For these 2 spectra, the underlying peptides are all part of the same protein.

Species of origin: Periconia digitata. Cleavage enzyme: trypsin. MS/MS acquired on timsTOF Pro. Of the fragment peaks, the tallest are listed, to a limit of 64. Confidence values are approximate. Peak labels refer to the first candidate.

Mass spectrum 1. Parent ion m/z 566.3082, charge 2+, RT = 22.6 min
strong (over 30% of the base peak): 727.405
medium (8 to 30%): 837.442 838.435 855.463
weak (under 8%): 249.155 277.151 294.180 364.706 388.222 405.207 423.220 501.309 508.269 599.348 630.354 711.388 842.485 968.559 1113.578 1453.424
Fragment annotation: [(388.22, "y3"), (501.31, "y4"), (630.35, "y5"), (727.41, "y6"), (855.46, "y7"), (968.56, "y8"), (277.15, "b2"), (405.21, "b3"), (837.44, "y7-H2O"), (838.44, "y7-NH3"), (249.16, "a2")]
First choice: YLQPEINVR (0.99)

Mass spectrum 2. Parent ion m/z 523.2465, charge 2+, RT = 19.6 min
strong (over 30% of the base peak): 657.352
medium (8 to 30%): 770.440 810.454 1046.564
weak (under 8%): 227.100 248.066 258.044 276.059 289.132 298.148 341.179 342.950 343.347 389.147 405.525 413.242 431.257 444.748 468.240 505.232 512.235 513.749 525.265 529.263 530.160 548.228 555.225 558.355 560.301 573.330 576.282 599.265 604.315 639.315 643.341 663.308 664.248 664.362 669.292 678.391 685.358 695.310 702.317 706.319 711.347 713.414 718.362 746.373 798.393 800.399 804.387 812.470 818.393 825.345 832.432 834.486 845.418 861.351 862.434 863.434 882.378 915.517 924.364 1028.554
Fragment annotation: [(431.26, "y4"), (560.30, "y5"), (657.35, "y6"), (770.44, "y7"), (276.06, "b2"), (389.15, "b3"), (825.35, "b7-NH3"), (248.07, "a2"), (227.10, "PE internal")]
First choice: DC(cam)IPELNGK (0.99)

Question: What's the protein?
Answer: Glycerol-3-phosphate dehydrogenase (PDIGIT_LOCUS11797, A0A9W4UMG5).

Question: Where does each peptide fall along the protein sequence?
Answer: DCIPELNGK (302-310), YLQPEINVR (418-426).

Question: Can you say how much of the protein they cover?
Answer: Of 740 residues, they cover 18 (2%).